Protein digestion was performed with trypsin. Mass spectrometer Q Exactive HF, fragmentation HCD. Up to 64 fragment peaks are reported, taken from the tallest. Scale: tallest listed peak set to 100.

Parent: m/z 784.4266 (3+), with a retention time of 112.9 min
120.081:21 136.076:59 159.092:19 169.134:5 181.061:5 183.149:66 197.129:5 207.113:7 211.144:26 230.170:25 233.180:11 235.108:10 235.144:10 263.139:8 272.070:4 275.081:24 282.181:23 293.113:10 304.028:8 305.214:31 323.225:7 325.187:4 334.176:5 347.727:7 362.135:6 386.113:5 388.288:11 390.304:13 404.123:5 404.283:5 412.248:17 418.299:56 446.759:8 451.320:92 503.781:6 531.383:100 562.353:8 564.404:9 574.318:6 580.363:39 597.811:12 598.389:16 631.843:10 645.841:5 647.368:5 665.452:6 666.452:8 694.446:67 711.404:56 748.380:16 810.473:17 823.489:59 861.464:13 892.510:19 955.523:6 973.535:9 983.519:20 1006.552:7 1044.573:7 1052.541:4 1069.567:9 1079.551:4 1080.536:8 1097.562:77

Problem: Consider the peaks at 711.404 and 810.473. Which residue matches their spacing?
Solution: The spacing comes out at 99.069. That corresponds to valine (V), residue mass 99.068.

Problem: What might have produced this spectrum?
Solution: {"[+304.2071]-LLYEC[+57.0215]NPIAYVMEK[+304.2071]": "confident, 99%"}

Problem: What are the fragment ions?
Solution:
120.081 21 ?
136.076 59 immonium Y
159.092 19 ?
169.134 5 ?
181.061 5 ?
183.149 66 internal-PI-CO
197.129 5 ?
207.113 7 internal-AY-CO
211.144 26 internal-PI
230.170 25 ?
233.180 11 ?
235.108 10 internal-AY
235.144 10 internal-YV-CO
263.139 8 internal-YV
272.070 4 ?
275.081 24 internal-C[+57.0215]N
282.181 23 internal-PIA
293.113 10 internal-YE
304.028 8 ?
305.214 31 tag ion
323.225 7 ?
325.187 4 internal-NPI
334.176 5 internal-AYV
347.727 7 ?
362.135 6 ?
386.113 5 internal-EC[+57.0215]N-H2O
388.288 11 ?
390.304 13 a1
404.123 5 internal-EC[+57.0215]N
404.283 5 ?
412.248 17 ?
418.299 56 b1
446.759 8 ?
451.320 92 y1
503.781 6 ?
531.383 100 b2
562.353 8 y2-H2O
564.404 9 ?
574.318 6 ?
580.363 39 y2
597.811 12 ?
598.389 16 ?
631.843 10 ?
645.841 5 ?
647.368 5 ?
665.452 6 ?
666.452 8 a3
694.446 67 b3
711.404 56 y3
748.380 16 ?
810.473 17 y4
823.489 59 b4
861.464 13 ?
892.510 19 ?
955.523 6 y5-H2O
973.535 9 y5
983.519 20 b5
1006.552 7 ?
1044.573 7 y6
1052.541 4 ?
1069.567 9 a6
1079.551 4 b6-H2O
1080.536 8 b6-NH3
1097.562 77 b6